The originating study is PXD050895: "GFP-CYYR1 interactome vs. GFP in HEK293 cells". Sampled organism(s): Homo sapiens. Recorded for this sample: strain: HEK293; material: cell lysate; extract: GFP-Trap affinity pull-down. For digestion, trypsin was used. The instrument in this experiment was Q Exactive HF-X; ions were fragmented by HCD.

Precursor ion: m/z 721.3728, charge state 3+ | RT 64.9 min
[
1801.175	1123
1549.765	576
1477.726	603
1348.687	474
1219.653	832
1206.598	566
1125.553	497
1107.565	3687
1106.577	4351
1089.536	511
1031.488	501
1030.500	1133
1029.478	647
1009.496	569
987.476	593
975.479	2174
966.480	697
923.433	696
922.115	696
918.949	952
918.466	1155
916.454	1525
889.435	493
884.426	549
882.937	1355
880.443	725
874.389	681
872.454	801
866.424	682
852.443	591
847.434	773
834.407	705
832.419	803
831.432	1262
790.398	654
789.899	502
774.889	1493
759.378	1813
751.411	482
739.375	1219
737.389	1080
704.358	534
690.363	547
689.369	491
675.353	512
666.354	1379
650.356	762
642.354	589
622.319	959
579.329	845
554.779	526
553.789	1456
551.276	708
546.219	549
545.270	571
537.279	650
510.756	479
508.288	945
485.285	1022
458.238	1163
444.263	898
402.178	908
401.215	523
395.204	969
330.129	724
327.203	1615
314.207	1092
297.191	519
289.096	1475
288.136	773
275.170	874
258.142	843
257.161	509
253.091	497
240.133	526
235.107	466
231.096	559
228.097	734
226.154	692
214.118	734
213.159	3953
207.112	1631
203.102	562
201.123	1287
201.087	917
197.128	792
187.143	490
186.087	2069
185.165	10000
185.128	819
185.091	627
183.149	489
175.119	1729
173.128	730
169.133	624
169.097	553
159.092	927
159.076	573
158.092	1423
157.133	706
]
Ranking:
- LVNACLAEELPHIHAFEQK | 99%
PTMs: none
Chemical formula: C97H152N26O28S
Share of listed intensity explained: 49%
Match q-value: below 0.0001
Organism: Homo sapiens
Interpreted peaks:
275.170 y2 +QK
551.276 y4 +FE
622.319 y5 +A
759.378 y6 +H
872.454 y7 +I
1106.577 y9 +PH
553.789 y9++
1219.653 y10 +L
1348.687 y11 +E
1477.726 y12 +E
739.375 y12++
774.889 y13++ +A
831.432 y14++ +L
882.937 y15++ +C
918.466 y16++ +A
975.479 y17++ +N
213.159 b2 +LV
327.203 b3 +N
257.161 y2-H2O
258.142 y2-NH3
1089.536 y9-NH3
545.270 y9-NH3++
966.480 y17-H2O++
185.165 a2
157.133 int. LA-CO
158.092 int. NA-CO
185.128 int. LA
186.087 int. NA
201.087 int. AE
214.118 int. VN
288.136 int. ACL
289.096 int. NAC
330.129 int. AEE
402.178 int. NACL